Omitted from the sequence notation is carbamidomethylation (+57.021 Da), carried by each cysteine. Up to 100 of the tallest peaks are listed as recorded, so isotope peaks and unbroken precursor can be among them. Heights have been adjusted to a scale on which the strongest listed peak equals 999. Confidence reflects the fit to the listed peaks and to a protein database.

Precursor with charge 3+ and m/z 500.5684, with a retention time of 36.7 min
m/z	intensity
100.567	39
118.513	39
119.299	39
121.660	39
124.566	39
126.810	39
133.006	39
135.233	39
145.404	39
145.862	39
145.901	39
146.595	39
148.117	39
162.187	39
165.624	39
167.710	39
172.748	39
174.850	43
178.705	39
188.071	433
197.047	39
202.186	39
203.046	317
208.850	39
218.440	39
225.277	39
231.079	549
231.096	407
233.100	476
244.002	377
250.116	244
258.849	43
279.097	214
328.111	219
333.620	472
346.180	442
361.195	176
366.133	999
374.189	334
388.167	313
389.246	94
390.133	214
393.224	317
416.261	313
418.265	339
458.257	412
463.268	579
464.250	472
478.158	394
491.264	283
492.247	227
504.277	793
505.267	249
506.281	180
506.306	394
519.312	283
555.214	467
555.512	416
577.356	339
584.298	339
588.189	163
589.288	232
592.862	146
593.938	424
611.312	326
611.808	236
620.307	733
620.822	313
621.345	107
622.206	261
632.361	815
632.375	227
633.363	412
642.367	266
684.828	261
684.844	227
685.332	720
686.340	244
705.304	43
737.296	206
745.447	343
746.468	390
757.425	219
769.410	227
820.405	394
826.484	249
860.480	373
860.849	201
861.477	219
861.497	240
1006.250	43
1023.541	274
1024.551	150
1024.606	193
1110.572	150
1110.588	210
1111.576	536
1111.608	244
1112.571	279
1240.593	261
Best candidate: MEESYDLKDTLR
Estimated confidence: almost certain
Modifications: none | Calculated monoisotopic mass: 1498.6974 Da | Error: -9.3 ppm | Matched intensity: 19% | Bonds covered: 9 of 11 | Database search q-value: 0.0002 | Protein: Serpin B4 (SERPINB4, P48594) | Position in protein: 289-300 | Observed mass: 1498.683 Da
Interpreted peaks: a2 233.10, y3 389.25, b3 390.13, y4 504.28, y10-18^2+ 611.31, y10^2+ 620.31, b5-18 622.21, y5 632.38, y11^2+ 684.83, y6 745.45, y7 860.48, y7 isotope 861.48, y8 1023.54, y8 isotope 1024.55, y9 1110.57

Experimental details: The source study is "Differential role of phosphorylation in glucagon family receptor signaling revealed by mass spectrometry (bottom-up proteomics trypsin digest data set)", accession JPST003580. The sample was taken from Homo sapiens. The sample: strain: FreeStyle 293-F; material: cells; treatment: vehicle (DMSO); time: 10 min. The proteins had been digested by trypsin.